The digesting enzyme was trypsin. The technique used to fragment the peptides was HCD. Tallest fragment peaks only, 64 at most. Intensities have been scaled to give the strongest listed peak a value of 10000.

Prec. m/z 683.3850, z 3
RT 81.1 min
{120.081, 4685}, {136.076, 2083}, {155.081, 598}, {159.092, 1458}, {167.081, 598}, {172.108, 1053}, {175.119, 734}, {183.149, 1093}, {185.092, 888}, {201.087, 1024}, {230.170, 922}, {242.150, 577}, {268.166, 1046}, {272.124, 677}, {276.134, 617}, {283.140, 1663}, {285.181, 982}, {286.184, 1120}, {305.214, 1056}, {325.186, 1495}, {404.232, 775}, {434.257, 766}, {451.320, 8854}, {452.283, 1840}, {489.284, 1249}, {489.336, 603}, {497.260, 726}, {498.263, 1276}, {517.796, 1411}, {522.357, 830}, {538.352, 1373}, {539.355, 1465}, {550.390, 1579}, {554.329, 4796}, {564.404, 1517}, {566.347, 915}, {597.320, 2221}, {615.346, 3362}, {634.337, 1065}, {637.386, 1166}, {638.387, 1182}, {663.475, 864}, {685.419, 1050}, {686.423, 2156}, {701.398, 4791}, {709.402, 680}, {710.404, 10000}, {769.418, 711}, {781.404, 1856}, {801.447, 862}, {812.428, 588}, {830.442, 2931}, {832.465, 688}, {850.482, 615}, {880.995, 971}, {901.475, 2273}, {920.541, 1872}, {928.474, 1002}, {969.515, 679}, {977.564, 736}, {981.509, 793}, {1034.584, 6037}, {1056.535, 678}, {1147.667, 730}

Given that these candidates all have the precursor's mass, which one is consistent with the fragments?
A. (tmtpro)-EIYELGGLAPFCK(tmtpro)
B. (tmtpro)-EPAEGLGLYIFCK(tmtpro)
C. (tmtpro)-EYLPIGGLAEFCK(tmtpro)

(C)
Number of matched b and y ions: 5 for A, 7 for B and 12 for C.

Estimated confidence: 99%
Matched peaks:
  120.08 immonium F
  136.08 immonium Y
  201.09 int AE
  242.15 int GLA
  268.17 int PIG
  305.21 cleaved tag
  325.19 int PIGG
  434.26 b1
  451.32 y1
  554.33 y2
  597.32 b2
  701.40 y3
  710.40 b3
  812.43 y4-H2O
  830.44 y4
  901.48 y5
  920.54 b5
  977.56 b6
  1034.58 b7
  1147.67 b8